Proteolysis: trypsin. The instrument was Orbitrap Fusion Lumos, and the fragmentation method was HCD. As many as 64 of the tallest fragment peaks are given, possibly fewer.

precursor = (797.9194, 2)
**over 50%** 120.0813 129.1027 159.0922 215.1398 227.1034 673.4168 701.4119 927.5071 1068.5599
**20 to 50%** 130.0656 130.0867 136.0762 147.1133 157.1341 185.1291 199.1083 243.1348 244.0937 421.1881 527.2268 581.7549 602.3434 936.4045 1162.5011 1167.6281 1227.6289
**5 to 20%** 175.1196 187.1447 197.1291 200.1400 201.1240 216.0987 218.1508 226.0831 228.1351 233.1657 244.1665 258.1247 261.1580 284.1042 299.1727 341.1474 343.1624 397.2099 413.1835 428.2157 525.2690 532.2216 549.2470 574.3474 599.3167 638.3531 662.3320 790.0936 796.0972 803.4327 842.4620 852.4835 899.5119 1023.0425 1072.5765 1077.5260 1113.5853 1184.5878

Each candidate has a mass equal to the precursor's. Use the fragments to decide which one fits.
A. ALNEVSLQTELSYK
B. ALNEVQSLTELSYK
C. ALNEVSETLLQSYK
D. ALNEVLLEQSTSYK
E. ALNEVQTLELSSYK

It's C: ALNEVSETLLQSYK. b and y ion matches: 7 for A, 7 for B, 10 for C, 7 for D and 7 for E.

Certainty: almost certain
Matched peaks:
ion	m/z
y1-H2O	129.1027
y9	1068.5599
y1	147.1133
a2	157.1341
Y immonium	136.0762
b2	185.1291
y1-NH3	130.0867
y10	1167.6281
y3	397.2099
b4	428.2157
b3	299.1727
y5	638.3531
y7	852.4835
y4	525.2690
Looks chimeric with: RGVAAFVPEWNPENC(cam)IQC(cam)NK (3+), giving y2 261.1580, y3 421.1881, y4 549.2470, b6 602.3434, y5 662.3320, b7 701.4119, b9 927.5071, y7 936.4045, b10 1113.5853, y9 1162.5011, b11 1227.6289